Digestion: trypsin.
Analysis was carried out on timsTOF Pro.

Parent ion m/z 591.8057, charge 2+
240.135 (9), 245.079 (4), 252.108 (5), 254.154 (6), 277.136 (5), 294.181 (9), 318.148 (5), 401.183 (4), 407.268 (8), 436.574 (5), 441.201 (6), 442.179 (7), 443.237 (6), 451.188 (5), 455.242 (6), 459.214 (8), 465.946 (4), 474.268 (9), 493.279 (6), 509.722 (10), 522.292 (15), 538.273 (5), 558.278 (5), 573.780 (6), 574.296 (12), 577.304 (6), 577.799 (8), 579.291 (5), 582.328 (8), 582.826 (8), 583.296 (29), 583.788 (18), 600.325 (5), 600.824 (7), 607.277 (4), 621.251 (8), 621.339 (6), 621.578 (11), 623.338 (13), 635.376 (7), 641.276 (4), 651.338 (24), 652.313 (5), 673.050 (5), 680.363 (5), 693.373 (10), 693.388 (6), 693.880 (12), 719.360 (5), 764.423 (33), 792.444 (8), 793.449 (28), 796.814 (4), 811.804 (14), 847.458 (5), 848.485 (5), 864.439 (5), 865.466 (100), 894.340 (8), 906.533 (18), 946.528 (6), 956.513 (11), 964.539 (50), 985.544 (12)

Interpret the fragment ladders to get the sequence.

The uncharged mass of the precursor at m/z 591.8057 (2+) is 1181.597 Da.

Starting from water plus a proton (19.018), the y series reads from the C-terminus:
y2 294.181: +275.163 = a mass that would fit F + K
y3 407.268: +113.087 = L/I
y4 522.292: +115.024 = D
y5 651.338: +129.046 = E
y6 764.423: +113.085 = L/I
y7 865.466: +101.043 = T
y8 964.539: +99.073 = V
Remaining mass between the last y ion and MH+: 218.07 = a mass that would fit A + M(+15.99), or M + S

Combined: {218.07}VTLEDL{275.163}. These steps give only the mass of each gap. L stands for leucine or isoleucine, which have the same mass.

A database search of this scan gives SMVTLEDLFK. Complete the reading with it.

SM weighs 218.073, for the gap of 218.07.
FK weighs 275.163, for the gap of 275.163.
The peptide's calculated mass is 1181.600 Da.

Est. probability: 99%
Ion assignments: 294.18 is y(2) | 407.27 is y(3) | 522.29 is y(4) | 651.34 is y(5) | 764.42 is y(6) | 865.47 is y(7) | 964.54 is y(8) | 318.15 is b(3) | 847.46 is y(7)-H2O | 946.53 is y(8)-H2O | 401.18 is b(4)-H2O | 583.30 is parent-NH3++ | 245.08 is internal ED